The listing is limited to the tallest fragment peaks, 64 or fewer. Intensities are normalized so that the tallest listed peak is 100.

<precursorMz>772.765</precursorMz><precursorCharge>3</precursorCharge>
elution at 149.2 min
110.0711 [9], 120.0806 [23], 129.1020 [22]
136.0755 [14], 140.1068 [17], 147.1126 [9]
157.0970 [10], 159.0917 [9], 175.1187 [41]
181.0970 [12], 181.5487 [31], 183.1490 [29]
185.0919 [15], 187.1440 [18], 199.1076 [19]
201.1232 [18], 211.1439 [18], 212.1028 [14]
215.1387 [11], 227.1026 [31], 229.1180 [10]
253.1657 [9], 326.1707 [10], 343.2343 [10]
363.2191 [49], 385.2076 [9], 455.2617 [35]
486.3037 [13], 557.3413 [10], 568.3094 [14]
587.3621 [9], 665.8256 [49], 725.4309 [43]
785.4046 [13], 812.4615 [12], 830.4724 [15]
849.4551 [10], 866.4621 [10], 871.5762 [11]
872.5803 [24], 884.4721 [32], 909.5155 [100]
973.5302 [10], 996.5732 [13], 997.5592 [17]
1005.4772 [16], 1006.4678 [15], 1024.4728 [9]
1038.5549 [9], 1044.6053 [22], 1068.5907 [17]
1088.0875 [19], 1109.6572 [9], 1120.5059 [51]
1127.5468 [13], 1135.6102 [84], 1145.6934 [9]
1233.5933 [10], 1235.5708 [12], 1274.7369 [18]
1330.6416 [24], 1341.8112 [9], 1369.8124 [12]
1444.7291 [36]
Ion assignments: 175.1187: y1 +R; 486.3037: y4 +PTL; 557.3413: y5 +A; 725.4309: y7 +PA; 363.2191: y7^2; 812.4615: y8 +S; 909.5155: y9 +P; 455.2617: y9^2; 1038.5549: y10 +E; 1135.6102: y11 +P; 568.3094: y11^2; 201.1232: b2 +LS; 785.4046: b7; 884.4721: b8 +V; 997.5592: b9 +L; 1068.5907: b10 +A; 866.4621: b8-H2O; 385.2076: int. AEK[+56.0262]
Possible identities:
  LSAEAEK[+56.0262]VLALPEPSPAAPTLR (confidence 0.85)
  other (confidence 0.15)
PTMs: propionylation on K7
Formula: C104H174N26O33
Theoretical neutral mass: 2315.2737 Da
Share of listed intensity explained: 41%
Cleavages seen: 13 of 21
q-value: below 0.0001
Organism: Homo sapiens
Order not fixed by the main ion series: L1-S2, A3-K7, P16-A17, P19-L21

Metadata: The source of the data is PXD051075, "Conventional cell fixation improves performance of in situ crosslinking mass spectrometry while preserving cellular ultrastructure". Organisms in this study: Escherichia coli and Homo sapiens. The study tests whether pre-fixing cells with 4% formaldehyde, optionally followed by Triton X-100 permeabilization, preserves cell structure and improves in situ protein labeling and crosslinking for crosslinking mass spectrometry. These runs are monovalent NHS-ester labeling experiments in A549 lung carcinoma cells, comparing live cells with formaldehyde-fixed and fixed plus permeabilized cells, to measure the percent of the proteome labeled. Experimental condition: strain: A549; material: cells; treatment: no fixation; dose: 1 mM labeling reagent; time: 30 min labeling; medium: Ham's F-12K with 10% FBS. The proteins were cleaved with trypsin. Precursors were fragmented using HCD; instrument: Orbitrap Eclipse.